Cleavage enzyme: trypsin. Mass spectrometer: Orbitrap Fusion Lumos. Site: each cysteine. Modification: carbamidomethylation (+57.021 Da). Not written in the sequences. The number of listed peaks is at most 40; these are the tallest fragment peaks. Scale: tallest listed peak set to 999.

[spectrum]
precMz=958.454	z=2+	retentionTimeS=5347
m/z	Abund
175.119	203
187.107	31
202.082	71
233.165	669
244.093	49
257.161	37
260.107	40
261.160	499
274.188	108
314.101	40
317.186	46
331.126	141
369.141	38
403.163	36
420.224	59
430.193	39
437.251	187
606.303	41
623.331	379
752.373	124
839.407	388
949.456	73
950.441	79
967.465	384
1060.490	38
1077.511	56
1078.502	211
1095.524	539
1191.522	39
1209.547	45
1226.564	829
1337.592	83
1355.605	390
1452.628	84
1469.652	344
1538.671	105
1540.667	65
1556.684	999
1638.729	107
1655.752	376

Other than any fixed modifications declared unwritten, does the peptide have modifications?
None.

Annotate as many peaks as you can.
y1 175.119; int. VS 187.107; int. SN 202.082; a2 233.165; int. NE 244.093; y2-NH3 257.161; int. MQ 260.107; b2 261.160; y2 274.188; int. SNE 331.126; int. SEW 403.163; y3-NH3 420.224; int. VSNE 430.193; y3 437.251; y4-NH3 606.303; y4 623.331; y5 752.373; y6 839.407; y7-NH3 950.441; y7 967.465; b9 1077.511; y8-NH3 1078.502; y8 1095.524; y9-NH3 1209.547; y9 1226.564; y10-H2O 1337.592; y10 1355.605; y11-NH3 1452.628; y11 1469.652; y12-H2O 1538.671; y12 1556.684; y13-NH3 1638.729; y13 1655.752

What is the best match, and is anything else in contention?
FLVSNEMQQSEWYVR (99%)

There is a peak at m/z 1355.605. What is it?
The signal at m/z 1355.605 corresponds to y10, namely the last 10 residues (EMQQSEWYVR), charge 1+.

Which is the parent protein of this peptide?
Uncharacterized protein (g.24719, A0A1B6F3W6, Cuerna arida), residues 115 to 129.

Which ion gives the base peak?
The peak at m/z 1556.684 belongs to y12, i.e. the last 12 residues (SNEMQQSEWYVR), charge 1+.